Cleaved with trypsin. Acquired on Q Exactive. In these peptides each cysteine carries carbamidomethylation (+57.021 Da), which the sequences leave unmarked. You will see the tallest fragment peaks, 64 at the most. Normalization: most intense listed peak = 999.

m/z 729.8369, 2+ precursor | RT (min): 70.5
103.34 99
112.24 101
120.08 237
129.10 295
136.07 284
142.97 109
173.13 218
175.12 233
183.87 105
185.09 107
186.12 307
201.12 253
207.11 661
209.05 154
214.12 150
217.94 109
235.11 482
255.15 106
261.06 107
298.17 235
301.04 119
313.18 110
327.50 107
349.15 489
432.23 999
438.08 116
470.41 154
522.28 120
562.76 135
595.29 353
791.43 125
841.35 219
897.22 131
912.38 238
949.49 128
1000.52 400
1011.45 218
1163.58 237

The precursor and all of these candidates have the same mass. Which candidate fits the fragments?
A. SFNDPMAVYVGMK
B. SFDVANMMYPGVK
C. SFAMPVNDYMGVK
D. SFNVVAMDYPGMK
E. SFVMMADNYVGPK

Select D (SFNVVAMDYPGMK).

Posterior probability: 99%
Peak identities: 120.08 imm(F) | 129.10 y_1-H2O | 136.07 imm(Y) | 186.12 int. NV-CO | 207.11 a_2 | 214.12 int. NV | 235.11 b_2 | 313.18 int. NVV | 349.15 b_3 | 432.23 y_4 | 595.29 y_5 | 841.35 y_7 | 912.38 y_8 | 1011.45 y_9